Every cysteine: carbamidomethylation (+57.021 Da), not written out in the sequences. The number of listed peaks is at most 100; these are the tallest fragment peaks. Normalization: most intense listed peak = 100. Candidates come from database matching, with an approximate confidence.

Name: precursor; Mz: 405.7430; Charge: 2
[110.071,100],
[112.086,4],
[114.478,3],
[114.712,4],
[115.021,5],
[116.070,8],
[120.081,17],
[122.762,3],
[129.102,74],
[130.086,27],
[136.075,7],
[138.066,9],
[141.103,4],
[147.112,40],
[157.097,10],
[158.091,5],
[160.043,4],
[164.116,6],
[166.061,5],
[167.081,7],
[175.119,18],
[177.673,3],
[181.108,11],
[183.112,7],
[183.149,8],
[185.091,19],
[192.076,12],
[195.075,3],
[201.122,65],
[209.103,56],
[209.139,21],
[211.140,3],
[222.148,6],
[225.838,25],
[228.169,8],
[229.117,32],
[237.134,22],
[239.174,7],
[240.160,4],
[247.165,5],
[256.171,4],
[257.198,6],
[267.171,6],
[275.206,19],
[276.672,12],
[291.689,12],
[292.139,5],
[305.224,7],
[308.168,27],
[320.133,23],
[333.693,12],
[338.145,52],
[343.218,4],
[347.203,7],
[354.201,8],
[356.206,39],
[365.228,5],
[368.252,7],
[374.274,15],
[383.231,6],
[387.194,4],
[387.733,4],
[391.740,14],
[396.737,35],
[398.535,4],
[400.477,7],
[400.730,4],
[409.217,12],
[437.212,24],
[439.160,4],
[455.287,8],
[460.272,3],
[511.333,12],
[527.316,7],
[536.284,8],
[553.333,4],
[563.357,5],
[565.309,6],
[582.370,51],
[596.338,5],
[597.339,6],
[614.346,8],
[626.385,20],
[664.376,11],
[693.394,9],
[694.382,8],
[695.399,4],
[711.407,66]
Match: VEAHVKK (confidence 0.99)
Mods: none
Molecular formula: C36H63N11O10
Source protein: SWI/SNF complex subunit SMARCC1 (SMARCC1, Q92922)
Protein's organism: Homo sapiens
Specificity: one end was not made by the enzyme
Stretches of unproven order: none
Ions assigned:
  147.112 y1
  275.206 y2
  374.274 y3
  511.333 y4
  256.171 y4²⁺
  582.370 y5
  291.689 y5²⁺
  711.407 y6
  356.206 y6²⁺
  229.117 b2
  437.212 b4
  536.284 b5
  664.376 b6
  129.102 y1-H2O
  130.086 y1-NH3
  257.198 y2-H2O
  693.394 y6-H2O
  694.382 y6-NH3
  347.203 y6-H2O²⁺
  201.122 a2
  409.217 a4
  396.737 parent-H2O²⁺
  181.108 int AH-CO
  209.103 int AH
  209.139 int HV-CO
  228.169 int VK
  237.134 int HV
  308.168 int AHV
  320.133 int EAH-H2O
  338.145 int EAH
  365.228 int HVK
  110.071 H immonium

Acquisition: This sample is of Homo sapiens origin. Experimental condition: strain: Expi293F; material: purified recombinant PBAF complex bound to acetylated nucleosome; treatment: DSS cross-linking with ADP-BeF3. Proteins were proteolysed with trypsin. Spectra from Q Exactive, fragmentation method HCD.